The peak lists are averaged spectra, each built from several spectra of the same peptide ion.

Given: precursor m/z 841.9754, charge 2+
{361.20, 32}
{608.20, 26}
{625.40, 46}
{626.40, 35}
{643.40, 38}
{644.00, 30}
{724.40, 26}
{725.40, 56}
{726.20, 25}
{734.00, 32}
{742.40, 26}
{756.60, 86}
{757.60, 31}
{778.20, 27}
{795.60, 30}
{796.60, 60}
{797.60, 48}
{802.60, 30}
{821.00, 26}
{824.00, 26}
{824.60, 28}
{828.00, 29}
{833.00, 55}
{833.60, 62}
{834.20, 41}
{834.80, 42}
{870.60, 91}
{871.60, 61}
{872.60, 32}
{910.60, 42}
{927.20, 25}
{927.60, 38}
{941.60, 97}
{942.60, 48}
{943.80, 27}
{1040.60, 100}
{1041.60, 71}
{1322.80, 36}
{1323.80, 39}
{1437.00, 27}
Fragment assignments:
y(10): 1040.60
y(9): 941.60
y(8): 870.60
y(7): 756.60
y(10) isotope: 1041.60
y(8) isotope: 871.60
precursor-H2O++: 833.00
y(9) isotope: 942.60
b(6)-H2O: 625.40
b(6): 643.40
b(9): 927.60
b(13): 1322.80
y(3): 361.20
y(7) isotope: 757.60
b(8)-H2O: 795.60
b(7)-H2O: 724.40
b(7): 742.40
Candidate: NTLTNVVANPQAVITK
Reliability: fairly confident, 90%
Modified residues: none
Chemical formula: C73H127N21O24
Order taken from the database: N1-V6, P10-V13, I14-K16

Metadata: The sample comes from Danio rerio. Spectra were acquired by CID fragmentation. Fragment masses are of low resolution, good to about 0.5 m/z.